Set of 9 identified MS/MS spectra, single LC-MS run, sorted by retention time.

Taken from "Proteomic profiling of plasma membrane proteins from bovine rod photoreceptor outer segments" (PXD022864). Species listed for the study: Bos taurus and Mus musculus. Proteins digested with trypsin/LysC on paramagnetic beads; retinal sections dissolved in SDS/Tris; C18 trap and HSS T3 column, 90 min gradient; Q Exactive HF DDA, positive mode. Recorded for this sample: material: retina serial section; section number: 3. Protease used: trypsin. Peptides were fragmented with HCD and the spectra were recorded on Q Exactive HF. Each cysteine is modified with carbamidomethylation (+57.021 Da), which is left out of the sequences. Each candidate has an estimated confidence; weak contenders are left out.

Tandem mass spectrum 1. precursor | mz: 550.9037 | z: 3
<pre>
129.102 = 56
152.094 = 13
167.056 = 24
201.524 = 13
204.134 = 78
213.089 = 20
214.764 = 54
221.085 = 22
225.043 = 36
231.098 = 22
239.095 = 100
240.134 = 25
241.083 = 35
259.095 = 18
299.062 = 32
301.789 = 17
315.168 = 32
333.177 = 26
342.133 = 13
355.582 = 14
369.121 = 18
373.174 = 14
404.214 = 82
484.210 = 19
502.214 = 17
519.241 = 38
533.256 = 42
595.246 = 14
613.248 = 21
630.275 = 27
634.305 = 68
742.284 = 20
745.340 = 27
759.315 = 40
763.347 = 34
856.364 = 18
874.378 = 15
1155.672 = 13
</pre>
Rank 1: KEDEQEEETEAEGK
How sure: near certain, 99%
Protein: Sodium/potassium/calcium exchanger 1 (Slc24a1, Q91WD8)
Observed mass: 1649.689 Da
Peak labels: 204.134 (y2), 333.177 (y3), 404.214 (y4), 533.256 (y5), 634.305 (y6), 763.347 (y7), 373.174 (b3), 502.214 (b4), 630.275 (b5), 759.315 (b6), 129.102 (y1-18), 315.168 (y3-18), 745.340 (y7-18), 874.378 (y8-18), 240.134 (b2-18), 613.248 (b5-17), 742.284 (b6-17), 213.089 (int(ET-18)), 231.098 (int(ET)), 241.083 (int(EE-18)), 259.095 (int(EE))

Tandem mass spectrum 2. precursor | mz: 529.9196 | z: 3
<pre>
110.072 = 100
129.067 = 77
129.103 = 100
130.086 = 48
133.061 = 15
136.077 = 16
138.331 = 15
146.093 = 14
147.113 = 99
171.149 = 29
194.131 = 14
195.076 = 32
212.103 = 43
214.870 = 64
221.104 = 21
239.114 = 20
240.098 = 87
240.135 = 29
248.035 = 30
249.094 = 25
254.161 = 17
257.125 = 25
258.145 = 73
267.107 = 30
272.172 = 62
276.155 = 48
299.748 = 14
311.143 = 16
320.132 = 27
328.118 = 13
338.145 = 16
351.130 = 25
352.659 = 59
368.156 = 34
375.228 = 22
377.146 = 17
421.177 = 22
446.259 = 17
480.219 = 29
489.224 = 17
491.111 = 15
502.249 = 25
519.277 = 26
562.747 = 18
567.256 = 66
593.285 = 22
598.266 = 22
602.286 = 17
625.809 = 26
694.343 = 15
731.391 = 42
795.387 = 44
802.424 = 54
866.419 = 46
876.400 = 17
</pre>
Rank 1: QQQAEHATTM(+15.99)AVEK
How sure: near certain, 99%
Protein: Rootletin (Crocc, Q8CJ40)
Observed mass: 1586.737 Da
Peak labels: 147.113 (y1), 276.155 (y2), 375.228 (y3), 446.259 (y4), 593.285 (y5), 694.343 (y6), 795.387 (y7), 866.419 (y8), 502.249 (y9(2+)), 602.286 (y11(2+)), 257.125 (b2), 129.103 (y1-18), 130.086 (y1-17), 258.145 (y2-18), 731.391 (y7-64), 802.424 (y8-64), 239.114 (b2-18), 240.098 (b2-17), 368.156 (b3-17), 567.256 (b5-18), 352.659 (b6-18(2+)), 876.400 (b8-18), 489.224 (b9-18(2+)), 562.747 (b10-18(2+)), 598.266 (b11-18(2+)), 267.107 (int(EH)), 320.132 (int(AEH-18)), 338.145 (int(AEH)), 421.177 (int(ATTM(+15.99))), 110.072 (immonium H)

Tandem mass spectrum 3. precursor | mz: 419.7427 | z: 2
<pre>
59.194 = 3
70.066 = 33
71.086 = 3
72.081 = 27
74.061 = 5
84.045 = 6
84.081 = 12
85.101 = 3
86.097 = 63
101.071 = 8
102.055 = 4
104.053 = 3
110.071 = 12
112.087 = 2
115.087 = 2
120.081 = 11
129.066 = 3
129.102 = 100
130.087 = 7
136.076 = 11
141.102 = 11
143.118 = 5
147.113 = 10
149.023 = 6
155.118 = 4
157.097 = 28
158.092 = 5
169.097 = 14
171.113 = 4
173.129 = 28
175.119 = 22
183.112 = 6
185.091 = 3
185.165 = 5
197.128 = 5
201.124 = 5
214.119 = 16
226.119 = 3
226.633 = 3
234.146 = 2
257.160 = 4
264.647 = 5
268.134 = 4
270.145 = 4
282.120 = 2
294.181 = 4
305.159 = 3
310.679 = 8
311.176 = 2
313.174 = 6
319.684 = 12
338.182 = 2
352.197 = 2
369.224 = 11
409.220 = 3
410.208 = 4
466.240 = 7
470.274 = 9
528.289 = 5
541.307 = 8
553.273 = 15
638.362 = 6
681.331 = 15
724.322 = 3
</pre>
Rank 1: TVPATPPR
How sure: near certain, 99%
Protein: SH3-containing GRB2-like protein 3-interacting protein 1 (Sgip1, Q8VD37)
Observed mass: 837.471 Da
Peak labels: 175.119 (y1), 369.224 (y3), 470.274 (y4), 541.307 (y5), 638.362 (y6), 319.684 (y6(2+)), 201.124 (b2), 158.092 (y1-17), 352.197 (y3-17), 226.633 (y4-18(2+)), 310.679 (y6-18(2+)), 183.112 (b2-18), 74.061 (a1), 173.129 (a2), 270.145 (int(PAT)), 70.066 (immonium P), 72.081 (immonium V), 112.087 (immonium R-17)
Probably co-isolated: GVGASGSFR, charge 2, m/z 419.21; its peaks: 157.097 (b2), 214.119 (b3), 409.220 (y3), 466.240 (y4), 553.273 (y5), 681.331 (y7)

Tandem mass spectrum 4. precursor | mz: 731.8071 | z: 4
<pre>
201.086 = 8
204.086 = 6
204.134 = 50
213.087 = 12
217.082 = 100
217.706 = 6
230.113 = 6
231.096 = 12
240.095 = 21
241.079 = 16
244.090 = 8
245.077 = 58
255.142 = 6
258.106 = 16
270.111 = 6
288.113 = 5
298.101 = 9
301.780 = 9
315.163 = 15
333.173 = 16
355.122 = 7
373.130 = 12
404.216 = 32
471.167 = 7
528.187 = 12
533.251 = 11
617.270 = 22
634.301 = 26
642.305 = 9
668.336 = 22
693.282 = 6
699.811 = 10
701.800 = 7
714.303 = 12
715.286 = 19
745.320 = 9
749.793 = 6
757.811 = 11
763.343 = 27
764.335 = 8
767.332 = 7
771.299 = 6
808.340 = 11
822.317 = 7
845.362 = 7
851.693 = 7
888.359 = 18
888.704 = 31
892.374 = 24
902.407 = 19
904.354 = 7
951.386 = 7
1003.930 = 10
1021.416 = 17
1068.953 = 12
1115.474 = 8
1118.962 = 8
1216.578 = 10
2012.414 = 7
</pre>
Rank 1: DEQEGETEAERKEDEQEEETEAEGK
How sure: near certain, 99%
Protein: Sodium/potassium/calcium exchanger 1 (Slc24a1, Q91WD8)
Observed mass: 2923.199 Da
Peak labels: 204.134 (y2), 333.173 (y3), 404.216 (y4), 533.251 (y5), 634.301 (y6), 763.343 (y7), 892.374 (y8), 1021.416 (y9), 1003.930 (y17(2+)), 1118.962 (y19(2+)), 808.340 (y21(3+)), 245.077 (b2), 373.130 (b3), 701.800 (b12(2+)), 888.359 (b15(2+)), 315.163 (y3-18), 617.270 (y6-17), 745.320 (y7-18), 355.122 (b3-18), 693.282 (b12-17(2+)), 757.811 (b13-17(2+)), 217.082 (a2), 201.086 (int(EA)), 213.087 (int(ET-18)), 230.113 (int(EQ-28)), 231.096 (int(ET)), 240.095 (int(EQ-18)), 258.106 (int(EQ)), 288.113 (int(GET))

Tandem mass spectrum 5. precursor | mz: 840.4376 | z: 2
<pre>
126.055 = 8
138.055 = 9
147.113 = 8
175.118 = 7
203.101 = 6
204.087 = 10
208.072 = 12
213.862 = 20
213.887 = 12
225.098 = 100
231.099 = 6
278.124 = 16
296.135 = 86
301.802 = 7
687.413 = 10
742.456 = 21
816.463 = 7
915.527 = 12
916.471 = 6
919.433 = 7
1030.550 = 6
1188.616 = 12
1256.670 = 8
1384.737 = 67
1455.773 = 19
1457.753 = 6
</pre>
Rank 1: SHAPVSADVELRPSSK
How sure: near certain, 99%
Protein: Nuclear protein MDM1 (Mdm1, Q9D067)
Observed mass: 1678.861 Da
Peak labels: 147.113 (y1), 687.413 (y6), 816.463 (y7), 915.527 (y8), 1030.550 (y9), 1188.616 (y11), 1384.737 (y13), 1455.773 (y14), 225.098 (b2), 296.135 (b3), 278.124 (b3-18)

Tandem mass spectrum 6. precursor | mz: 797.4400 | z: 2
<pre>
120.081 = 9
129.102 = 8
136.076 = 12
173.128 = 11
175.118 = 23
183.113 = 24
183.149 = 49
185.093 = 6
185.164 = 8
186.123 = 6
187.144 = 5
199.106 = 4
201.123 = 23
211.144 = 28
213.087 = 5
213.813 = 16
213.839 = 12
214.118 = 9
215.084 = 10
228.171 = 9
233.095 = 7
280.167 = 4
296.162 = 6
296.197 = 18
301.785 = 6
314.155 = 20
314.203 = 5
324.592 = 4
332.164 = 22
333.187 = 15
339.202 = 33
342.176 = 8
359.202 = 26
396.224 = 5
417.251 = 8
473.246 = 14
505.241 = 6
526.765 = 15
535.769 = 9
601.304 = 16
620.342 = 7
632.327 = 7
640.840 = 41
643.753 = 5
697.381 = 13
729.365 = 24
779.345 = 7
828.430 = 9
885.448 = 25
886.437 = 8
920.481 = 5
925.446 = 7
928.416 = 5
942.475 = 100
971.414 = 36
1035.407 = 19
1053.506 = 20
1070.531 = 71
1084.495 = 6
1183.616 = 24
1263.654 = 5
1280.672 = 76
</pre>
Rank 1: VTLPLQGGVQQNPSR
How sure: near certain, 99%
Protein: Nephrocystin-4 (Nphp4, P59240)
Observed mass: 1592.865 Da
Peak labels: 175.118 (y1), 359.202 (y3), 473.246 (y4), 601.304 (y5), 729.365 (y6), 828.430 (y7), 885.448 (y8), 942.475 (y9), 1070.531 (y10), 535.769 (y10(2+)), 1183.616 (y11), 1280.672 (y12), 640.840 (y12(2+)), 697.381 (y13(2+)), 201.123 (b2), 314.203 (b3), 342.176 (y3-17), 925.446 (y9-17), 1053.506 (y10-17), 526.765 (y10-18(2+)), 1263.654 (y12-17), 632.327 (y12-17(2+)), 183.113 (b2-18), 296.197 (b3-18), 173.128 (a2), 183.149 (int(LP-28)), 185.093 (int(PS)), 211.144 (int(LP)), 214.118 (int(GGV)), 339.202 (int(PLQ)), 396.224 (int(PLQG))

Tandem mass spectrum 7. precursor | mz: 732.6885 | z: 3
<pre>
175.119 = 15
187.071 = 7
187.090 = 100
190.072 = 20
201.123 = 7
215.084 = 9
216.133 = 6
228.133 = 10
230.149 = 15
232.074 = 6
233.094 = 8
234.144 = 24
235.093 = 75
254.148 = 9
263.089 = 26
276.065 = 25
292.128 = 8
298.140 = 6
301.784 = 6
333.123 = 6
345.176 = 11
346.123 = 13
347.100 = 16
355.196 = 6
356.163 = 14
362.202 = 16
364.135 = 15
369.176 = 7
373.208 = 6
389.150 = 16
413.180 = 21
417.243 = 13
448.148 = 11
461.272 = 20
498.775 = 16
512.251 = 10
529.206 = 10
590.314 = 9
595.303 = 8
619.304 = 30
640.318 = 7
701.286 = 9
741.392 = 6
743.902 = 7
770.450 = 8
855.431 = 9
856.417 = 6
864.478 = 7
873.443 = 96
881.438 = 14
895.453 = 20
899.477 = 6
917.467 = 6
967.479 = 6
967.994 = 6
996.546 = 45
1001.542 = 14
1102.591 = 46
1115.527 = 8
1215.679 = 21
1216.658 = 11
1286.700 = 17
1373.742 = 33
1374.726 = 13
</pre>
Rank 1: MMTACDLSAITKPWEVQSK
How sure: near certain, 99%
Observed mass: 2195.044 Da
Peak labels: 234.144 (y2), 362.202 (y3), 461.272 (y4), 590.314 (y5), 873.443 (y7), 1001.542 (y8), 1102.591 (y9), 1215.679 (y10), 1286.700 (y11), 1373.742 (y12), 881.438 (y15(2+)), 967.479 (y17(2+)), 263.089 (b2), 364.135 (b3), 216.133 (y2-18), 345.176 (y3-17), 855.431 (y7-18), 856.417 (y7-17), 346.123 (b3-18), 235.093 (a2), 201.123 (int(LS)), 215.084 (int(MT-18)), 228.133 (int(VQ)), 230.149 (int(TK)), 232.074 (int(AC)), 233.094 (int(MT)), 276.065 (int(CD)), 333.123 (int(TAC)), 347.100 (int(ACD)), 373.208 (int(SAIT)), 389.150 (int(CDL)), 413.180 (int(PWE)), 448.148 (int(TACD)), 512.251 (int(PWEV))
Probably co-isolated: ASEYQLNDSAGYYLSDLER, charge 3, m/z 732.00; its peaks: 175.119 (y1), 417.243 (y3), 619.304 (y5), 895.453 (y7), 1115.527 (y9)

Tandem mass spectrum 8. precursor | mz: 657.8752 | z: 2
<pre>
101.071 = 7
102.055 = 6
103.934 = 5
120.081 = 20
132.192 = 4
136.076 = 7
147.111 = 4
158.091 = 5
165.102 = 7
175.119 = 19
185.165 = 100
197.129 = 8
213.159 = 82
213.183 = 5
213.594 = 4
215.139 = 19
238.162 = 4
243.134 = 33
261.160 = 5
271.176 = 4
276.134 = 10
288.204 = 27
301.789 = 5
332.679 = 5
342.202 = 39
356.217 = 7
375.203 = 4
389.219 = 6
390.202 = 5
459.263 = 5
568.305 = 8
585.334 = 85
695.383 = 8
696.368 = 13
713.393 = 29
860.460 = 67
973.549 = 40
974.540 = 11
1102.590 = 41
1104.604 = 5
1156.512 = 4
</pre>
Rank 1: VLELFQPAELR
How sure: near certain, 99%
Observed mass: 1313.736 Da
Peak labels: 175.119 (y1), 288.204 (y2), 585.334 (y5), 713.393 (y6), 860.460 (y7), 973.549 (y8), 1102.590 (y9), 213.159 (b2), 342.202 (b3), 158.091 (y1-17), 271.176 (y2-17), 568.305 (y5-17), 695.383 (y6-18), 696.368 (y6-17), 185.165 (a2), 215.139 (int(LE-28)), 243.134 (int(LE)), 261.160 (int(LF)), 276.134 (int(FQ)), 356.217 (int(LEL)), 389.219 (int(LFQ)), 390.202 (int(ELF)), 101.071 (immonium Q), 102.055 (immonium E), 120.081 (immonium F)

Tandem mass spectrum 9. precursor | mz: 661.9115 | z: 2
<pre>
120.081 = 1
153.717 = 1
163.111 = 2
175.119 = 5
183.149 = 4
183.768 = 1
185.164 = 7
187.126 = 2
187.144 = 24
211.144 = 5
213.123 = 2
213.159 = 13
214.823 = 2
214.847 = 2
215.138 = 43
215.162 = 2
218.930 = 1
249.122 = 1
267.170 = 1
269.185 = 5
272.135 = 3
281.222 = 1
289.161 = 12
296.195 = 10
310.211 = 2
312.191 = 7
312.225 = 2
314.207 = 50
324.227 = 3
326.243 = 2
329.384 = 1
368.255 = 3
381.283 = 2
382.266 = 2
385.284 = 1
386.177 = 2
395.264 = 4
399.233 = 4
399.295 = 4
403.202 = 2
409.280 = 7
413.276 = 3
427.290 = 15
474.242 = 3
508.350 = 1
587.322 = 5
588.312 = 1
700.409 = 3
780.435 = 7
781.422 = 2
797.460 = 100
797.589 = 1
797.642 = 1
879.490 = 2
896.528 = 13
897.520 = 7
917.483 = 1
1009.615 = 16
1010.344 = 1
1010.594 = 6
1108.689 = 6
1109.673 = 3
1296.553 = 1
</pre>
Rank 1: TLVLVPLLANNR
How sure: near certain, 99%
Protein: S-arrestin (Sag, P20443)
Observed mass: 1321.808 Da
Peak labels: 175.119 (y1), 289.161 (y2), 403.202 (y3), 474.242 (y4), 587.322 (y5), 700.409 (y6), 797.460 (y7), 399.233 (y7(2+)), 896.528 (y8), 1009.615 (y9), 1108.689 (y10), 215.138 (b2), 314.207 (b3), 427.290 (b4), 272.135 (y2-17), 386.177 (y3-17), 780.435 (y7-17), 296.195 (b3-18), 409.280 (b4-18), 508.350 (b5-18), 187.144 (a2), 399.295 (a4), 183.149 (int(PL-28)), 185.164 (int(LV-28)), 211.144 (int(PL)), 213.159 (int(LV)), 310.211 (int(LVP)), 312.225 (int(VLV)), 324.227 (int(PLL)), 326.243 (int(LVL)), 395.264 (int(PLLA))